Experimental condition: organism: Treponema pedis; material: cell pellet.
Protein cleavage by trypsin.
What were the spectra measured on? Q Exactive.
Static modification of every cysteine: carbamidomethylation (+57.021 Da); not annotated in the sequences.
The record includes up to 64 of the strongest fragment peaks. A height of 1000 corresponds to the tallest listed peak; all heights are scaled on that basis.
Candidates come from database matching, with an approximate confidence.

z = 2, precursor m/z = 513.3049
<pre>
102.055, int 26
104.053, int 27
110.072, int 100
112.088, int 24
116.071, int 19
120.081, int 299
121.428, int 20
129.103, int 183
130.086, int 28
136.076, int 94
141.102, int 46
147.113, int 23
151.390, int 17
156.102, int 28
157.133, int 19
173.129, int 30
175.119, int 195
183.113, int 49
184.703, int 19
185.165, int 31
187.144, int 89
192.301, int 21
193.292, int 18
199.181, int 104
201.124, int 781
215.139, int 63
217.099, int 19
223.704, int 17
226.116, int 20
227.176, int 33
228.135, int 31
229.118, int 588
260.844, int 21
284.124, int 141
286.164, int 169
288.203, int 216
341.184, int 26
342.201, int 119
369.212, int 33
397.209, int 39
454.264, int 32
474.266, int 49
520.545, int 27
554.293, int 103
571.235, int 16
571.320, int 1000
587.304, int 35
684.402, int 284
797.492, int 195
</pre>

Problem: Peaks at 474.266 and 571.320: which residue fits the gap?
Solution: Gap: 97.054 | Match: proline (P) | Residue mass: 97.053

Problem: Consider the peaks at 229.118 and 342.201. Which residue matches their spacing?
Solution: The gap equals 113.083 and corresponds to leucine or isoleucine (L/I), which has a residue mass of 113.084.

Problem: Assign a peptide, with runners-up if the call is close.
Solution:
1) DIILPGEIR, probability 99%

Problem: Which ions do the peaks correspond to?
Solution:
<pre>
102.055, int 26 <immonium E>
104.053, int 27 <none>
110.072, int 100 <none>
112.088, int 24 <immonium R-NH3>
116.071, int 19 <none>
120.081, int 299 <none>
121.428, int 20 <none>
129.103, int 183 <none>
130.086, int 28 <none>
136.076, int 94 <none>
141.102, int 46 <none>
147.113, int 23 <none>
151.390, int 17 <none>
156.102, int 28 <none>
157.133, int 19 <none>
173.129, int 30 <none>
175.119, int 195 <y1>
183.113, int 49 <none>
184.703, int 19 <none>
185.165, int 31 <none>
187.144, int 89 <none>
192.301, int 21 <none>
193.292, int 18 <none>
199.181, int 104 <int(II-CO)>
201.124, int 781 <a2>
215.139, int 63 <none>
217.099, int 19 <none>
223.704, int 17 <none>
226.116, int 20 <none>
227.176, int 33 <int(II)>
228.135, int 31 <none>
229.118, int 588 <b2>
260.844, int 21 <none>
284.124, int 141 <int(PGE)>
286.164, int 169 <y5++>
288.203, int 216 <y2>
341.184, int 26 <none>
342.201, int 119 <b3>
369.212, int 33 <none>
397.209, int 39 <int(LPGE)>
454.264, int 32 <none>
474.266, int 49 <y4>
520.545, int 27 <none>
554.293, int 103 <y5-NH3>
571.235, int 16 <none>
571.320, int 1000 <y5>
587.304, int 35 <none>
684.402, int 284 <y6>
797.492, int 195 <y7>
</pre>

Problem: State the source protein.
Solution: Band 7 domain-containing protein (HMPREF9195_00007, A0AA87TFV9, Treponema medium), residues 273 to 281 (shared; other genes: 1).

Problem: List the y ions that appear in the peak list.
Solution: y1, y2, y4, y5, y6 and y7.

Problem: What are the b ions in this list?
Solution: b2 and b3.

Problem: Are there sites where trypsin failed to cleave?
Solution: No site was missed.